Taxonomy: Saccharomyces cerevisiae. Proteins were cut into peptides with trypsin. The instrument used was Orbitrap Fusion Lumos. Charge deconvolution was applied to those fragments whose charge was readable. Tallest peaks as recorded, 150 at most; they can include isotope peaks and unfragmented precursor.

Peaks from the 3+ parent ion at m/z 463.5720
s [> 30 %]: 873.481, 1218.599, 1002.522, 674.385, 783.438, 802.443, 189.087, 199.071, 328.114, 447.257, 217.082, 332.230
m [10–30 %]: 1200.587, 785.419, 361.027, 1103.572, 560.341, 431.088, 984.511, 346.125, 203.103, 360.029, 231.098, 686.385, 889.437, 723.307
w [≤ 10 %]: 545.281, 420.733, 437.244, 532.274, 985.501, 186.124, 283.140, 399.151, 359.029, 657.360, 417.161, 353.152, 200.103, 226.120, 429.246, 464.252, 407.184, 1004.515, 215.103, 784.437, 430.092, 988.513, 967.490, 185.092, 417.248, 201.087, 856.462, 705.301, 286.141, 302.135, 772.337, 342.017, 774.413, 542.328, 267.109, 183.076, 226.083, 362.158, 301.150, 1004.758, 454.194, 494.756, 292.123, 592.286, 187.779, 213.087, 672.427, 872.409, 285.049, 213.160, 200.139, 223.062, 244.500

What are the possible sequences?
AVDTEAQNIDGKK [99%]

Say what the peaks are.
  183.076 int. EA-H2O
  186.124 int. GK
  189.087 int. DT-CO
  199.071 int. DT-H2O
  200.103 int. AQ
  201.087 int. EA
  203.103 int. TE-CO
  213.087 int. TE-H2O
  215.103 int. VD
  217.082 int. DT
  231.098 int. TE
  286.141 b3
  301.150 int. DGK
  302.135 int. TEA
  328.114 int. DTE-H2O
  332.230 y3
  346.125 int. DTE
  417.161 int. DTEA
  429.246 y4-H2O
  437.244 y8 2+
  447.257 y4
  542.328 y5-H2O
  560.341 y5
  657.360 y6-NH3
  674.385 y6
  785.419 y7-NH3
  802.443 y7
  856.462 y8-NH3
  873.481 y8
  984.511 y9-H2O
  985.501 y9-NH3
  1002.522 y9
  1103.572 y10
  1200.587 y11-H2O
  1218.599 y11

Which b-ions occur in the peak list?
b3.

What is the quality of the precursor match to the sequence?
The m/z calculates to 463.5721, so the error is -0.1 ppm.